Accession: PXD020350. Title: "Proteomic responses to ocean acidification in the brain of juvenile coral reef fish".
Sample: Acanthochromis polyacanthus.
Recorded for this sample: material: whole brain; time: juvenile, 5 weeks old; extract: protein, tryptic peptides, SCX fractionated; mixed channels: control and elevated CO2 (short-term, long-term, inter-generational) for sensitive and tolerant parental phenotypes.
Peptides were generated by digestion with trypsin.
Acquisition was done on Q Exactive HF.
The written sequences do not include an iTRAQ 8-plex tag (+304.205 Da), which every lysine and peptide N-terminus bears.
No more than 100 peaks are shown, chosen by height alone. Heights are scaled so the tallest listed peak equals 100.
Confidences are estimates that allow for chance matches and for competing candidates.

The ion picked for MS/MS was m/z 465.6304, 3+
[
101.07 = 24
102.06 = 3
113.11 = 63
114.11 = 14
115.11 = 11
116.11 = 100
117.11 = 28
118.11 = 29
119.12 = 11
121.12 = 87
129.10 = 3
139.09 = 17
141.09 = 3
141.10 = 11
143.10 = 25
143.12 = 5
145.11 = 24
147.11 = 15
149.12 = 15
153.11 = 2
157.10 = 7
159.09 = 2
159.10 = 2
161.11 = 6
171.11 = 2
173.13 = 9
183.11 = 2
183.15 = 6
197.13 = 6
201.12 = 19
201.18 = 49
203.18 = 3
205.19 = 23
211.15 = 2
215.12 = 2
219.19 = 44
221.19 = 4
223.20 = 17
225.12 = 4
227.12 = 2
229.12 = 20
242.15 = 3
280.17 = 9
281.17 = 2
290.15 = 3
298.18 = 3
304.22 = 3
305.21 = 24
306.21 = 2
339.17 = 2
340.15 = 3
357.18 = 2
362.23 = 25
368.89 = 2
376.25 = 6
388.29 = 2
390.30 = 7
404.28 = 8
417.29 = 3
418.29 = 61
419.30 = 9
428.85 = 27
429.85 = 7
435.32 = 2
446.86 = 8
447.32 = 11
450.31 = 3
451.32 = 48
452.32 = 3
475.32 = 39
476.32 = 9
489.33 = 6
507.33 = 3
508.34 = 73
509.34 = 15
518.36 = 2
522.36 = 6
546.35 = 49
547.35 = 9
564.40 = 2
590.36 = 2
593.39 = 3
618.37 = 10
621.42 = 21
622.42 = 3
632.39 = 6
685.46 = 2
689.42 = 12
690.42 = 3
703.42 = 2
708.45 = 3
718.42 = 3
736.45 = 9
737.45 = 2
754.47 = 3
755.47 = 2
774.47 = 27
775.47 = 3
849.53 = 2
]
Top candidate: LQIDLGK (very strong)
Theoretical neutral mass: 1393.8754 Da
Backbone bonds with an ion: 6 of 6
Protein match: Lamin B2 (A0A3Q1FU67)
Location: 102-108
Organism: Acanthochromis polyacanthus
Order taken from the database: none
Peak identities: 116.11 = reporter, 121.12 = reporter, 508.34 = y2+, 113.11 = reporter, 418.29 = b1+, 546.35 = b2+, 451.32 = y1+, 118.11 = reporter, 117.11 = reporter, 774.47 = b4+, 101.07 = immonium Q, 305.21 = cleaved tag, 621.42 = y3+, 509.34 = y2+ isotope, 114.11 = reporter, 119.12 = reporter, 115.11 = reporter, 736.45 = y4+, 419.30 = b1+ isotope, 547.35 = b2+ isotope, 390.30 = a1+, 775.47 = b4+ isotope, 452.32 = y1+ isotope, 622.42 = y3+ isotope, 518.36 = a2+, 357.18 = int QID, 737.45 = y4+ isotope, 849.53 = y5+, 306.21 = cleaved tag isotope